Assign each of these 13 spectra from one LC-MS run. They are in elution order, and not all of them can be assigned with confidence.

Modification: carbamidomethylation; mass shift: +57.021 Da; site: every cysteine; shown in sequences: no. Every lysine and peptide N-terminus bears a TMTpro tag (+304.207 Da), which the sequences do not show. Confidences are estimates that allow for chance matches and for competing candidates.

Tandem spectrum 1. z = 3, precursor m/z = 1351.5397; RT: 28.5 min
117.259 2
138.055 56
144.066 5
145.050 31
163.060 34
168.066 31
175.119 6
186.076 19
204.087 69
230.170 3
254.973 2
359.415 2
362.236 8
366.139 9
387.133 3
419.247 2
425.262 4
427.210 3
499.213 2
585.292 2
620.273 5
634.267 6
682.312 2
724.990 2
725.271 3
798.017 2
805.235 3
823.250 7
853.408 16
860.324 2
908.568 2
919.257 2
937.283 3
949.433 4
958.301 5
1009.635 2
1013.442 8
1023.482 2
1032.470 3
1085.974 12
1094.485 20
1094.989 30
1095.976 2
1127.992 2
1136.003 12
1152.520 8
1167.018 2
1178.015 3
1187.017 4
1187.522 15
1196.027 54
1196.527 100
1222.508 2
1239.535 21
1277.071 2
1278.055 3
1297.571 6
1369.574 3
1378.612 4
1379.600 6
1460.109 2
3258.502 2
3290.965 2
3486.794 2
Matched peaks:
- 175.12: y1
- 425.26: y3
- 585.29: y4
- 853.41: y7
- 427.21: y7++
- 1013.44: y8
- 1239.54: y10
- 620.27: y10++
- 362.24: b1
- 949.43: b6
- 682.31: y5-NH3
- 1222.51: y10-NH3
- 138.06: ox HexNAc fragment
- 144.07: ox HexNAc fragment
- 168.07: ox HexNAc-2H2O
- 186.08: ox HexNAc-H2O
- 204.09: ox HexNAc
- 366.14: ox HexHexNAc
- 1094.49: Y0++
- 1196.03: Y1++
- 1297.57: Y2++
- 387.13: int(PEC)
- 1094.99: Y0++ isotope
- 1196.53: Y1++ isotope
Matches: {"GPN[Glycan:HexNAc2Hex9]CSEPECPGNCHLR": "probable"}
Theoretical neutral mass: 4051.5922 Da | Bonds covered: 7 of 15 | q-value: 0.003 | Source protein: Tenascin (TNC, P24821) | Neutral mass: 4051.597 Da

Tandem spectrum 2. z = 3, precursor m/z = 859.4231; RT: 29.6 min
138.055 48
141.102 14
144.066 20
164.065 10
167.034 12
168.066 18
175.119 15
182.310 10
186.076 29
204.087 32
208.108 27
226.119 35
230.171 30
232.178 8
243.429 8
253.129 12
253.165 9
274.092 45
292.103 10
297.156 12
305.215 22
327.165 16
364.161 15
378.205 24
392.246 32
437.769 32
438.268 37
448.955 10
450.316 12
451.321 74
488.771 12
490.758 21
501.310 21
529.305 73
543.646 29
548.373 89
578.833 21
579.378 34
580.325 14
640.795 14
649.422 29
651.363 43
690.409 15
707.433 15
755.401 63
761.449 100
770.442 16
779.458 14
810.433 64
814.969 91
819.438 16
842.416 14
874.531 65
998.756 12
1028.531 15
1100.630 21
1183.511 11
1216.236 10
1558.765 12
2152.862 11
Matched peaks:
- 451.32: y1
- 548.37: y2
- 649.42: y3
- 874.53: y5
- 437.77: y5++
- 1100.63: y7
- 392.25: b1
- 529.31: b2
- 755.40: b4
- 378.21: b4++
- 490.76: b6++
- 501.31: a2
- 138.06: ox HexNAc fragment
- 144.07: ox HexNAc fragment
- 168.07: ox HexNAc-2H2O
- 186.08: ox HexNAc-H2O
- 204.09: ox HexNAc
- 274.09: ox NeuAc-H2O
- 292.10: ox NeuAc
- 543.65: Y0+++
- 814.97: Y0++
- 226.12: int(PQ)
- 327.17: int(PQT)
- 364.16: int(HPE)
- 305.22: intact tag
Matches: {"SHPEPQTPK, carrying O-linked sugar of composition HexNAc1Hex1NeuAc2 (+947.323 Da) at an undetermined site": "probable"}
Neutral mass: 2575.247 Da

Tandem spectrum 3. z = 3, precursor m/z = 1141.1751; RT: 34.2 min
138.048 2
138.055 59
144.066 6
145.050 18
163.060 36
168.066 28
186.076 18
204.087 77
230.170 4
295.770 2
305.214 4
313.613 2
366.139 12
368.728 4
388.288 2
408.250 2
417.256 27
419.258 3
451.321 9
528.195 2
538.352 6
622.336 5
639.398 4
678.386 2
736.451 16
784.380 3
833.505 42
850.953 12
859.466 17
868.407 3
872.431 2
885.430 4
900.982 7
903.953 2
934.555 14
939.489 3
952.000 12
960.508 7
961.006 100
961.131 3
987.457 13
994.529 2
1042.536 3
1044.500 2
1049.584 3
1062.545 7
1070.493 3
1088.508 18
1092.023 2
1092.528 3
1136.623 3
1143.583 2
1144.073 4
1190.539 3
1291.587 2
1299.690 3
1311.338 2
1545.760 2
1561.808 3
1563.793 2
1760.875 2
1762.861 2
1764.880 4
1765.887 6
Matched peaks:
- 451.32: y1
- 538.35: y2
- 639.40: y3
- 736.45: y4
- 368.73: y4++
- 833.51: y5
- 417.26: y5++
- 934.56: y6
- 1049.58: y7
- 1136.62: y8
- 419.26: b1
- 784.38: b4
- 885.43: b5
- 408.25: y5-H2O++
- 868.41: b5-NH3
- 138.06: ox HexNAc fragment
- 144.07: ox HexNAc fragment
- 168.07: ox HexNAc-2H2O
- 186.08: ox HexNAc-H2O
- 204.09: ox HexNAc
- 366.14: ox HexHexNAc
- 528.20: ox Hex2HexNAc
- 859.47: Y0++
- 961.01: Y1++
- 1062.55: Y2++
- 1143.58: Y3++
- 305.21: intact tag
Matches: {"N[Glycan:HexNAc2Hex8]YSDTPPTSK with an M+1 precursor": "probable"}
Theoretical neutral mass: 3419.4993 Da | Bonds covered: 9 of 9 | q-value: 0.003 | Source protein: Twisted gastrulation protein homolog 1 (TWSG1, Q9GZX9) | Neutral mass: 3420.503 Da (M+1 peak)

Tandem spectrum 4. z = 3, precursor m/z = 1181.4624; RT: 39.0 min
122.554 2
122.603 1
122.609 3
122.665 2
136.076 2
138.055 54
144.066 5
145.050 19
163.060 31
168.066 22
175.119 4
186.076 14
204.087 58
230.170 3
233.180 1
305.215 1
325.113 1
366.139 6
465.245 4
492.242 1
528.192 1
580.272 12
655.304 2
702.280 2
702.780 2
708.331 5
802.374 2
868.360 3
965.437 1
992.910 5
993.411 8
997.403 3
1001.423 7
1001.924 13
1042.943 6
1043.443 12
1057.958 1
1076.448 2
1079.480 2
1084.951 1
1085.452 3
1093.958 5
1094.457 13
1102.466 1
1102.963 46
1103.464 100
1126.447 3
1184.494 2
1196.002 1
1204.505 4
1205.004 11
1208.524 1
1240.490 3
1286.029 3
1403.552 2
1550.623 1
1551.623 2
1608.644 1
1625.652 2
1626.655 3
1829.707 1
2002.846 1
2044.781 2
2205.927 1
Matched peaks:
- 175.12: y1
- 465.25: b1
- 580.27: b2
- 708.33: b3
- 868.36: b4
- 997.40: b5
- 1126.45: b6
- 1240.49: b7
- 1403.55: b8
- 1550.62: b9
- 702.78: y10-H2O++
- 138.06: ox HexNAc fragment
- 144.07: ox HexNAc fragment
- 168.07: ox HexNAc-2H2O
- 186.08: ox HexNAc-H2O
- 204.09: ox HexNAc
- 366.14: ox HexHexNAc
- 528.19: ox Hex2HexNAc
- 1001.42: Y0++
- 1102.96: Y1++
- 1204.51: Y2++
- 136.08: Imm-Y
- 305.22: intact tag
- 1001.92: Y0++ isotope
- 1103.46: Y1++ isotope
- 1205.00: Y2++ isotope
- 1551.62: b9 isotope
Matches: {"CDQCEENYFYN[Glycan:HexNAc2Hex7]R": "probable"}
Theoretical neutral mass: 3541.3603 Da | Bonds covered: 10 of 11 | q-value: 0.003 | Source protein: Laminin subunit gamma-1 (LAMC1, P11047) | Neutral mass: 3541.365 Da

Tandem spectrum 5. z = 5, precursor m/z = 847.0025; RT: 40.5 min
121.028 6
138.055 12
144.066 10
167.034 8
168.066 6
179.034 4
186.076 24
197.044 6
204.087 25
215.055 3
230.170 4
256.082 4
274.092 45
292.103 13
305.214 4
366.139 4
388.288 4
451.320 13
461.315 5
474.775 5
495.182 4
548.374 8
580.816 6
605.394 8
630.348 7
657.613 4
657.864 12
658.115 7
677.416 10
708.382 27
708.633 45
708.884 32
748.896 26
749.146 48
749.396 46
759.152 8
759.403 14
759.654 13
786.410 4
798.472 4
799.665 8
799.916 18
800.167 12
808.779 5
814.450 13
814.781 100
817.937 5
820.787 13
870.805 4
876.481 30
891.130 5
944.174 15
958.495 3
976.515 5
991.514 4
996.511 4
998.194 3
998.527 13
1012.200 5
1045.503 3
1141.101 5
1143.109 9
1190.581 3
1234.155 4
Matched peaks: none
Matches: none found
Neutral mass: 4229.976 Da

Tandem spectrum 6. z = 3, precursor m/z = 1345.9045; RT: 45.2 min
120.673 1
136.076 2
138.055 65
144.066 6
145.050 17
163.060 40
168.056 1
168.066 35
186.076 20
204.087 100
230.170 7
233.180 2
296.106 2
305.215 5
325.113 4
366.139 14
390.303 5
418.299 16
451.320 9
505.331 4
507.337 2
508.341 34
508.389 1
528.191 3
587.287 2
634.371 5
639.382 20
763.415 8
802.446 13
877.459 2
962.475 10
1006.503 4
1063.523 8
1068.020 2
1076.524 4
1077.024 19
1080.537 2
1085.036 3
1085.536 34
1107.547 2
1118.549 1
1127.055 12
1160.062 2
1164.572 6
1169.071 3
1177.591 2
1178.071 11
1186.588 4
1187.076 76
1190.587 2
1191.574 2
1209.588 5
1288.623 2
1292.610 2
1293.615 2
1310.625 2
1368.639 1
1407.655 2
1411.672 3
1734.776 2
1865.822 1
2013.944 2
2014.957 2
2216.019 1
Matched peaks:
- 451.32: y1
- 508.34: y2
- 639.38: y3
- 802.45: y4
- 962.48: y5
- 1063.52: y6
- 1164.57: y7
- 1293.62: y8
- 1407.66: y9
- 418.30: b1
- 505.33: b2
- 634.37: b3
- 763.42: b4
- 877.46: b5
- 1006.50: b6
- 1107.55: b7
- 1368.64: b9
- 1734.78: y12-H2O
- 1190.59: b8-H2O
- 1191.57: b8-NH3
- 390.30: a1
- 138.06: ox HexNAc fragment
- 144.07: ox HexNAc fragment
- 168.07: ox HexNAc-2H2O
- 186.08: ox HexNAc-H2O
- 204.09: ox HexNAc
- 366.14: ox HexHexNAc
- 528.19: ox Hex2HexNAc
- 1085.54: Y0++
- 1187.08: Y1++
- 1288.62: Y2++
- 136.08: Imm-Y
- 305.22: intact tag
Matches: {"ISEEN[Glycan:HexNAc2Hex9]ETTCYMGK with an M+1 precursor": "probable"}
Theoretical neutral mass: 4033.6921 Da | Bonds covered: 12 of 12 | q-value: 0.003 | Source protein: Complement factor H (CFH, P08603) | Neutral mass: 4034.692 Da (M+1 peak)

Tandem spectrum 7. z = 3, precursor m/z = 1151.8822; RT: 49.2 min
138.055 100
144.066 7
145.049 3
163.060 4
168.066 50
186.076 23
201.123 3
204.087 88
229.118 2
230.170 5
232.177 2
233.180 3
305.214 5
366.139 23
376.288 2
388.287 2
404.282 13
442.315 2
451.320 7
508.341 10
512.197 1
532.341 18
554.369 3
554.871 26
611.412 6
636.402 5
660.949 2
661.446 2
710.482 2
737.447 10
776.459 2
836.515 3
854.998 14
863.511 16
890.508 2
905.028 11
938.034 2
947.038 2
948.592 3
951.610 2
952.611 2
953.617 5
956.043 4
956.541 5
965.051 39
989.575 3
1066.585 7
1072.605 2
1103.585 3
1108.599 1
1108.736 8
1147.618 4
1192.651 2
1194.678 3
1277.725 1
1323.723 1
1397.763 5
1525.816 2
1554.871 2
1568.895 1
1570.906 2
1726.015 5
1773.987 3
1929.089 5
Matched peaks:
- 451.32: y1
- 508.34: y2
- 636.40: y3
- 737.45: y4
- 836.52: y5
- 1194.68: y8
- 404.28: b1
- 532.34: b2
- 776.46: b4
- 890.51: b5
- 989.58: b6
- 1072.61: b7-H2O
- 376.29: a1
- 138.06: ox HexNAc fragment
- 144.07: ox HexNAc fragment
- 168.07: ox HexNAc-2H2O
- 186.08: ox HexNAc-H2O
- 204.09: ox HexNAc
- 366.14: ox HexHexNAc
- 512.20: ox HexHexNAcFuc
- 863.51: Y0++
- 965.05: Y1++
- 1066.59: Y2++
- 1147.62: Y3++
- 1726.02: Y0
- 1929.09: Y1
- 201.12: int(VT)
- 305.21: intact tag
Matches: {"VQPFN[Glycan:HexNAc3Hex6Fuc1]VTQGK": "probable"}
Theoretical neutral mass: 3452.6200 Da | Bonds covered: 8 of 9 | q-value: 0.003 | Source protein: Lysosome-associated membrane glycoprotein 2 (LAMP2, P13473) | Neutral mass: 3452.625 Da

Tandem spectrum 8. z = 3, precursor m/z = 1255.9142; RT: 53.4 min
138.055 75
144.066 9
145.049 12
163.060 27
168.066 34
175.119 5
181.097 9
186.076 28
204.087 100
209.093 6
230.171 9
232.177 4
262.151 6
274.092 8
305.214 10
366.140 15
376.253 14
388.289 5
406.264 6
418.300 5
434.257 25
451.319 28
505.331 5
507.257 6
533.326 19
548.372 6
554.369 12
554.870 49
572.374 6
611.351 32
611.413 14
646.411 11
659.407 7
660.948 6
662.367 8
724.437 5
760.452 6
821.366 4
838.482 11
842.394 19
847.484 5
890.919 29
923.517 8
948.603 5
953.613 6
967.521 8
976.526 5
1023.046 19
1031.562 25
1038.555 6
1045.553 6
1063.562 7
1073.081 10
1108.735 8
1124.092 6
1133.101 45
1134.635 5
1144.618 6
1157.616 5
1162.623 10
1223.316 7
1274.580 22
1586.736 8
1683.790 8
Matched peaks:
- 451.32: y1
- 611.35: y2
- 724.44: y3
- 838.48: y4
- 967.52: y5
- 1038.56: y6
- 434.26: b1
- 533.33: b2
- 646.41: b3
- 760.45: b4
- 923.52: b5
- 406.26: a1
- 505.33: a2
- 138.06: ox HexNAc fragment
- 144.07: ox HexNAc fragment
- 168.07: ox HexNAc-2H2O
- 186.08: ox HexNAc-H2O
- 204.09: ox HexNAc
- 366.14: ox HexHexNAc
- 1031.56: Y0++
- 1133.10: Y1++
- 305.21: intact tag
Matches: {"EVLNYTAENICK, glycosylated (about 1703 Da of glycan, composition uncertain), taking the precursor as the M+1 isotope peak": "probable"}
Neutral mass: 3764.721 Da

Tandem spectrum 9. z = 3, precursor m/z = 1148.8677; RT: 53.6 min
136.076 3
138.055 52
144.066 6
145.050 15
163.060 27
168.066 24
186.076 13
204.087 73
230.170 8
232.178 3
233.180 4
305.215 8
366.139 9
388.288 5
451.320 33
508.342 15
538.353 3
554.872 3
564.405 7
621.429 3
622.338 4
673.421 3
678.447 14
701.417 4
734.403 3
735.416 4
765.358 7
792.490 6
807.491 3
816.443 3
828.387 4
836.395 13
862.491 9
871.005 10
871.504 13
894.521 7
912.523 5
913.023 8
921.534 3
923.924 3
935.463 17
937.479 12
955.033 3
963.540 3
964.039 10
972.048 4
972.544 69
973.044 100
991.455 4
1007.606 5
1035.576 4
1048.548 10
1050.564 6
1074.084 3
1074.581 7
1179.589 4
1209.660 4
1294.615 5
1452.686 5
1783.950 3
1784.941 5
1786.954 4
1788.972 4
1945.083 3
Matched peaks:
- 451.32: y1
- 564.41: y2
- 678.45: y3
- 807.49: y4
- 894.52: y5
- 1007.61: y6
- 1209.66: y8
- 734.40: b4
- 138.06: ox HexNAc fragment
- 144.07: ox HexNAc fragment
- 168.07: ox HexNAc-2H2O
- 186.08: ox HexNAc-H2O
- 204.09: ox HexNAc
- 366.14: ox HexHexNAc
- 871.01: Y0++
- 972.54: Y1++
- 1074.08: Y2++
- 305.22: intact tag
- 871.50: Y0++ isotope
- 973.04: Y1++ isotope
- 1074.58: Y2++ isotope
Matches: {"N[Glycan:HexNAc2Hex8]ISDISENLK with an M+1 precursor": "probable"}
Theoretical neutral mass: 3442.5728 Da | Bonds covered: 7 of 9 | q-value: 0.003 | Source protein: Endoplasmic reticulum aminopeptidase 2 (ERAP2, Q6P179) | Neutral mass: 3443.581 Da (M+1 peak)

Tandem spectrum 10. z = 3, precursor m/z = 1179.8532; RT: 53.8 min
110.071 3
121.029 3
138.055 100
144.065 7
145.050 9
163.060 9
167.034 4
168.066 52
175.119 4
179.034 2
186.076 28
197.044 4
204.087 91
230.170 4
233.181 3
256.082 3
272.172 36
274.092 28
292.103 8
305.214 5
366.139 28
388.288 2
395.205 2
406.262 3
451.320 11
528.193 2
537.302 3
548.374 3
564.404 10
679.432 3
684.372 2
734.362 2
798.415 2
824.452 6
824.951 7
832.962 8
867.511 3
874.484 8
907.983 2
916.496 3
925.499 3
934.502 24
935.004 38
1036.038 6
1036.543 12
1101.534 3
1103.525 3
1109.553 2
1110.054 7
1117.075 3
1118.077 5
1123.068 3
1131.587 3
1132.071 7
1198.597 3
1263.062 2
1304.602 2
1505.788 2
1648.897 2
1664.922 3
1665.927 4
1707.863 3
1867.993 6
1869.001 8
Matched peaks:
- 451.32: y1
- 564.40: y2
- 679.43: y3
- 867.51: y5
- 406.26: b1
- 537.30: b2
- 684.37: b3
- 798.42: b4
- 138.06: ox HexNAc fragment
- 144.07: ox HexNAc fragment
- 168.07: ox HexNAc-2H2O
- 186.08: ox HexNAc-H2O
- 204.09: ox HexNAc
- 274.09: ox NeuAc-H2O
- 292.10: ox NeuAc
- 366.14: ox HexHexNAc
- 528.19: ox Hex2HexNAc
- 832.96: Y0++
- 934.50: Y1++
- 1036.04: Y2++
- 1117.08: Y3++
- 1664.92: Y0
- 1867.99: Y1
- 305.21: intact tag
- 935.00: Y1++ isotope
- 1036.54: Y2++ isotope
- 1665.93: Y0 isotope
- 1869.00: Y1 isotope
Matches: {"TMFN[Glycan:HexNAc3Hex6NeuAc1]STDIK": "probable"}
Theoretical neutral mass: 3536.5605 Da | Bonds covered: 7 of 8 | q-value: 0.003 | Source protein: Transmembrane protein 87B (TMEM87B, Q96K49) | Neutral mass: 3536.538 Da

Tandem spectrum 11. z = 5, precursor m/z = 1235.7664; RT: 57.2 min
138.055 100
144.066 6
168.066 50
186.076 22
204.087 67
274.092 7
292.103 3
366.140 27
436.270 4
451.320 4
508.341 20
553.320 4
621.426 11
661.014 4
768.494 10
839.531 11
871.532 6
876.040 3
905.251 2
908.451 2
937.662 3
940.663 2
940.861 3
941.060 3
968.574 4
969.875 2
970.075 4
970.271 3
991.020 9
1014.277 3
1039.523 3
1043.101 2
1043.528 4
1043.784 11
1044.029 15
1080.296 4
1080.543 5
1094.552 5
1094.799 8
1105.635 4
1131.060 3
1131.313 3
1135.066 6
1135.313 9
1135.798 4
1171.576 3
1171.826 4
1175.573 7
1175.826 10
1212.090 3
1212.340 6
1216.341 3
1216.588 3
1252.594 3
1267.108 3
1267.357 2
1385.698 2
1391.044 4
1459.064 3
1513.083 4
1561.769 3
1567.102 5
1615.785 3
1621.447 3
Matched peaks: none
Matches: no peptide assigned
Neutral mass: 6173.796 Da

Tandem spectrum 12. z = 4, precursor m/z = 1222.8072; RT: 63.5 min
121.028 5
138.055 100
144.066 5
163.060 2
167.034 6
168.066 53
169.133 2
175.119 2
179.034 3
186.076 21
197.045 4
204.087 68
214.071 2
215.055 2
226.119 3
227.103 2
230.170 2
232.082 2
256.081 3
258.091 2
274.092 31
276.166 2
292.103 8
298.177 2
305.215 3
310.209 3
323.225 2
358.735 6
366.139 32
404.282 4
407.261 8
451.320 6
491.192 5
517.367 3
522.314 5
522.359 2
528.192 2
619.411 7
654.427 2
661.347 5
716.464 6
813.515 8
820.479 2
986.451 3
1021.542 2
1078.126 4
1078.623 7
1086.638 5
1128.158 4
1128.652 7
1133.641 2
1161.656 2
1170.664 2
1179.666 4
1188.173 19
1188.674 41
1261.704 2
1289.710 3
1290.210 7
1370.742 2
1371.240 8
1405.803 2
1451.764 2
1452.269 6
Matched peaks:
- 175.12: y1
- 522.31: y4
- 820.48: y7
- 1133.64: y10
- 404.28: b1
- 517.37: b2
- 654.43: b3
- 138.06: ox HexNAc fragment
- 144.07: ox HexNAc fragment
- 168.07: ox HexNAc-2H2O
- 186.08: ox HexNAc-H2O
- 204.09: ox HexNAc
- 274.09: ox NeuAc-H2O
- 292.10: ox NeuAc
- 366.14: ox HexHexNAc
- 528.19: ox Hex2HexNAc
- 1086.64: Y0++
- 1188.17: Y1++
- 1289.71: Y2++
- 1370.74: Y3++
- 1451.76: Y4++
- 305.22: intact tag
- 1188.67: Y1++ isotope
- 1290.21: Y2++ isotope
- 1452.27: Y4++ isotope
Matches: {"VLHN[Glycan:HexNAc5Hex6Fuc1NeuAc2]GTLAELQGLPHIR": "probable"}
Theoretical neutral mass: 4887.2125 Da | Bonds covered: 7 of 16 | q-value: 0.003 | Source protein: Trophoblast glycoprotein (TPBG, Q13641) | Neutral mass: 4887.200 Da

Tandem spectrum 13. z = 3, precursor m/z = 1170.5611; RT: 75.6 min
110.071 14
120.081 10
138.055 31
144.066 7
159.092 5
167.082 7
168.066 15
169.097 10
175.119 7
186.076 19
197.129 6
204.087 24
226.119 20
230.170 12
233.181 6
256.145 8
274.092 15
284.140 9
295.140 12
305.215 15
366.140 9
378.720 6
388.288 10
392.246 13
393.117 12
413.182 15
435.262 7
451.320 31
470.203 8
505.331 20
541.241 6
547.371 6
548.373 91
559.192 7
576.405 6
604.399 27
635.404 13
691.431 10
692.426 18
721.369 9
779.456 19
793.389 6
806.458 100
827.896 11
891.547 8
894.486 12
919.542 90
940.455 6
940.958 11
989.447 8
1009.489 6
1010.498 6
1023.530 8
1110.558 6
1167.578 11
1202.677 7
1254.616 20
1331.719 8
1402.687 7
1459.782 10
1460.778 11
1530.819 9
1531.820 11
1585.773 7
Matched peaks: none
Matches: not identified
Neutral mass: 3508.661 Da

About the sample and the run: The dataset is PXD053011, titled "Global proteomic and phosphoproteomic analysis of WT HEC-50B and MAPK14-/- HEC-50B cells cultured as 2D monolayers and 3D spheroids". Sample origin: Homo sapiens. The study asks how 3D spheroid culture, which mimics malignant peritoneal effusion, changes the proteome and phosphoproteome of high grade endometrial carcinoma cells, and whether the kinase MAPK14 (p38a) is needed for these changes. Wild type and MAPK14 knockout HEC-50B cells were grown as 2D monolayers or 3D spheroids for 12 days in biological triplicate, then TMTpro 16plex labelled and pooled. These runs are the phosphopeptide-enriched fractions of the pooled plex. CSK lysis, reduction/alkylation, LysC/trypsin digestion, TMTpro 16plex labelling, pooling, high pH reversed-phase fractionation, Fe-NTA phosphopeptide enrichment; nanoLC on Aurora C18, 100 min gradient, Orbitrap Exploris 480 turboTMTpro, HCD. The sample: strain: HEC-50B; material: cells; time: 12 days culture; extract: phosphopeptides (Fe-NTA enrichment); mixed conditions: wild type and MAPK14 knockout, 2D monolayer and 3D spheroid; fraction: 4. Proteins were proteolysed with trypsin. Mass spectrometer: Orbitrap Exploris 480. Fragmentation method: HCD.